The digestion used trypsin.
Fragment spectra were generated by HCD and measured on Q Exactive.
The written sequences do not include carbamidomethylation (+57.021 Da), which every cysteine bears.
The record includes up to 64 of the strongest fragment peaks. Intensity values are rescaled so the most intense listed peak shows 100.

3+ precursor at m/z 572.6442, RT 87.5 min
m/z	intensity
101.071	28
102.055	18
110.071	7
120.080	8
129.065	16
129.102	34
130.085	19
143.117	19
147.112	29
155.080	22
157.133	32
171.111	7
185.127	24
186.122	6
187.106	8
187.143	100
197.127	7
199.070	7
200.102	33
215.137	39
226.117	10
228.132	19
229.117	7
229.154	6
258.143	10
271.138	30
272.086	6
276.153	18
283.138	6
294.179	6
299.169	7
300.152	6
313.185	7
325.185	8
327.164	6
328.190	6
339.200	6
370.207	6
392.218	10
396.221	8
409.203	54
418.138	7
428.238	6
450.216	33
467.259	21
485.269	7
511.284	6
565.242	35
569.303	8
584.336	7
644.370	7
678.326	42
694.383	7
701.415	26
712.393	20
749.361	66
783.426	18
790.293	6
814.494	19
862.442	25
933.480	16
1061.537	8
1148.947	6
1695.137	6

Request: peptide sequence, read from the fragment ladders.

Neutral precursor mass: 1714.911 Da, from m/z 572.6442 at charge 3+.

y series from the C-terminal end, starting value H2O + H+ (19.018):
y1 147.112: +128.094 = K
y2 276.153: +129.041 = E
y4 450.216: +174.063 = tentatively S + S
y5 565.242: +115.026 = D
y6 678.326: +113.084 = L/I
y7 749.361: +71.035 = A
y8 862.442: +113.081 = L/I
y9 933.480: +71.038 = A
y 1061.537: +128.057 = possibly Q, or A + G
Subtract the last y ion from the whole peptide (MH+): 654.38 = unidentified residues

b series, N-terminal residue first, counted from a proton (1.007):
b2 215.137: +214.130 = possibly L/I + T
b 485.269: +270.132 = possibly N + R
b 584.336: +99.067 = V
b 712.393: +128.057 = possibly Q, or A + G
b 783.426: +71.033 = A

Between the cleavages of b 584.336 and y 1061.537, by the precursor mass: 71.05 = A
Between the cleavages of b 712.393 and y 1061.537, by the precursor mass: 57.00 = G

These steps get as far as [214.130 Da][270.132 Da]VAGAALALD[174.063 Da]EK, leaving the gaps open. L is written for L/I.

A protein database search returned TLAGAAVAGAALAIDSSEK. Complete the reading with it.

Gap 214.130 -> TL (214.132)
Gap 270.132 -> AGAA (270.133)
Gap 174.063 -> SS (174.064)
Peptide mass: 1714.910 Da (calculated).

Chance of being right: 99%
Peaks accounted for: 187.143: a2 | 749.361: y7 | 678.326: y6 | 215.137: b2 | 565.242: y5 | 129.102: y1-H2O | 200.102: internal AGA | 450.216: y4 | 157.133: internal LA-CO | 271.138: internal AGAA | 147.112: y1 | 101.071: internal AG-CO | 862.442: y8 | 185.127: internal LA | 467.259: b6-H2O | 712.393: b9 | 228.132: internal VAG | 130.085: y1-NH3 | 143.117: internal AV-CO | 783.426: b10 | 102.055: immonium E | 276.153: y2 | 933.480: y9 | 129.065: internal AG | 258.143: y2-H2O | 1061.537: y11 | 396.221: b5-H2O | 325.185: b4-H2O | 197.127: b2-H2O | 171.111: internal AV | 313.185: internal LAGA | 694.383: b9-H2O | 584.336: b7 | 229.117: internal ID | 485.269: b6 | 299.169: internal GAAV | 300.152: internal AID